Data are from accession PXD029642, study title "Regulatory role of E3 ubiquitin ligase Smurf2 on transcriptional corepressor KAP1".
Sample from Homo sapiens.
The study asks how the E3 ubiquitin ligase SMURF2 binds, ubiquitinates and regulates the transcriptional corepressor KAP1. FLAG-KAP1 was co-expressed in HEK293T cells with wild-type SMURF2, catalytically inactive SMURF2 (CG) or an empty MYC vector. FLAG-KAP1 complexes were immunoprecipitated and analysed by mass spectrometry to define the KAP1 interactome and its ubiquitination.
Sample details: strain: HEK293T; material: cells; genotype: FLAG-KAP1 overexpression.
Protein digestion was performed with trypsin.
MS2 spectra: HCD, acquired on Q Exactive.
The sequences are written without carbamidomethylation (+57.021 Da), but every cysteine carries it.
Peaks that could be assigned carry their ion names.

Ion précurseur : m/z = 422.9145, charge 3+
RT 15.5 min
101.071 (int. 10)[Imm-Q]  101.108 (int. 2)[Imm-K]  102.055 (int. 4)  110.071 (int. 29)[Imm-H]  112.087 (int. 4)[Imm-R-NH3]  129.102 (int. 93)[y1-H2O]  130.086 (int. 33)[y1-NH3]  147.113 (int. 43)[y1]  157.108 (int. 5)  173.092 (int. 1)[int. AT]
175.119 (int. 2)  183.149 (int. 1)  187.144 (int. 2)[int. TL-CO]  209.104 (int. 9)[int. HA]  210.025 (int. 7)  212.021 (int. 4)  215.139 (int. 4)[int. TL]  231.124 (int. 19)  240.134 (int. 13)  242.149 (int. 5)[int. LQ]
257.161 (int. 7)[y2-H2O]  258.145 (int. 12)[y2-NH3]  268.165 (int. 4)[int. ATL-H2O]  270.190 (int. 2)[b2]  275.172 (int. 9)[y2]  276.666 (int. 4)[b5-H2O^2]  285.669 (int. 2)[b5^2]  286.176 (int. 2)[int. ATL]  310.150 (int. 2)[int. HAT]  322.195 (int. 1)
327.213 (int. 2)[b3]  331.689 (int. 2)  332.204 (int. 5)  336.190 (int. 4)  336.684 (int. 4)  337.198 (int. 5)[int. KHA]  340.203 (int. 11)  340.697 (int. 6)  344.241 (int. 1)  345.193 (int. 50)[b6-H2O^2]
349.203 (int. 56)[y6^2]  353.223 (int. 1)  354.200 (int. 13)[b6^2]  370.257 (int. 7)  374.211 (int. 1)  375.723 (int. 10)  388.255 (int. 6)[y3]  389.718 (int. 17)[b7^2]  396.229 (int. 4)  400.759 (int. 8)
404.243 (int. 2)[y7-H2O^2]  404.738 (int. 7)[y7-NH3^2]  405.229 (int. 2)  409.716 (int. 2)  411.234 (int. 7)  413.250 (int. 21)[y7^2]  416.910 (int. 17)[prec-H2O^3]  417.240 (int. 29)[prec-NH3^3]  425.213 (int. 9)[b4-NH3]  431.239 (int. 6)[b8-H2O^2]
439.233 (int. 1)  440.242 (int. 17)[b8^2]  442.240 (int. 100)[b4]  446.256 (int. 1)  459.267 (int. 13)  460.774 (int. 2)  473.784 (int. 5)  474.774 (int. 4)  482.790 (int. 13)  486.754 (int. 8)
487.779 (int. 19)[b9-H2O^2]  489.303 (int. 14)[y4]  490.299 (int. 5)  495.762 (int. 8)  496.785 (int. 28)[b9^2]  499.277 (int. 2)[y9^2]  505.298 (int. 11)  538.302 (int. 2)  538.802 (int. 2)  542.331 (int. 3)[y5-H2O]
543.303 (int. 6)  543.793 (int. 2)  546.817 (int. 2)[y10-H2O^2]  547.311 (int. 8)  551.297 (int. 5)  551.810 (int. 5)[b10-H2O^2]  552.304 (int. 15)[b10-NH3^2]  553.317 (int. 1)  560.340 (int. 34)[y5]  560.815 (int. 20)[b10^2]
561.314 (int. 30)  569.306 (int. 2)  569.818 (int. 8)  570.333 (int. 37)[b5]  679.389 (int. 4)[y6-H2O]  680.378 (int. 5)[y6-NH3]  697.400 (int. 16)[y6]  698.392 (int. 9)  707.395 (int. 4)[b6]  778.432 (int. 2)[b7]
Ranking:
* RLGDKHATLQK (99%)
PTMs: none | Elemental formula: C54H95N19O16 | Matched intensity: 75% | Backbone bonds with an ion: 9 of 10 | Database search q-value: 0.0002 | Precursor neutral mass: 1265.722 Da